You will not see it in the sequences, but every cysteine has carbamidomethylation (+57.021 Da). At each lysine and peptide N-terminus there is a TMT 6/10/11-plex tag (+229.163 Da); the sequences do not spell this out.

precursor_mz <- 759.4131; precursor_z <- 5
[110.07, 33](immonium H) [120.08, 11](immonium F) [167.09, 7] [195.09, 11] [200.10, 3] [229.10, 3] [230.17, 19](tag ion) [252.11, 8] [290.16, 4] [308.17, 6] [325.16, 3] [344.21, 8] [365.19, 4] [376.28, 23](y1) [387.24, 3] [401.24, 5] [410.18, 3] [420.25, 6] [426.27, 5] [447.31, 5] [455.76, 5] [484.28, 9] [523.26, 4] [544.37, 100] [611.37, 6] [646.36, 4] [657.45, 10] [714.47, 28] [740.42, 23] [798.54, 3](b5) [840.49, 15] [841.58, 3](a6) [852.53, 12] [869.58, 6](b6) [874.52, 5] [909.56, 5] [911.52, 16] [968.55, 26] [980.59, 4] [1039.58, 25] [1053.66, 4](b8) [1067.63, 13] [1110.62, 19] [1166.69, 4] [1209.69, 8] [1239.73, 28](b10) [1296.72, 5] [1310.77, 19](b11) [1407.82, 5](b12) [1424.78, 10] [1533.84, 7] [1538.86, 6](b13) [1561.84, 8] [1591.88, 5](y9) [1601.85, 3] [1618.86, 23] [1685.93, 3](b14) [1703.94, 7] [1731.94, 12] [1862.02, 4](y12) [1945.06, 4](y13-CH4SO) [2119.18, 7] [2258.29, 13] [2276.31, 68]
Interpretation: RVIISAPSADAPMFVM(+15.99)GVNHEKYDNSLK (confidence 0.85) / anything else (confidence 0.15)
Mods: oxidation on M16
Elemental formula: C160[13C]12H277N40[15N]3O48S2
Cleavages seen: 11 of 27
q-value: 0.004
Protein match: Glyceraldehyde-3-phosphate dehydrogenase (GAPDH, P04406)
Protein's organism: Homo sapiens
Neutral mass: 3792.029 Da
Order taken from the database: R1-S5, P7-S8, A9-D10, V15-M16, G17-N19, H20-L27

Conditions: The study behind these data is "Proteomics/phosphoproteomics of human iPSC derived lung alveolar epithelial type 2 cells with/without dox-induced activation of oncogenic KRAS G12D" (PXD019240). The sample was sourced from Homo sapiens. For digestion, trypsin was used. MS used: Q Exactive HF-X. Multiply charged fragments may be listed at their singly charged m/z, since the data were charge-deconvoluted.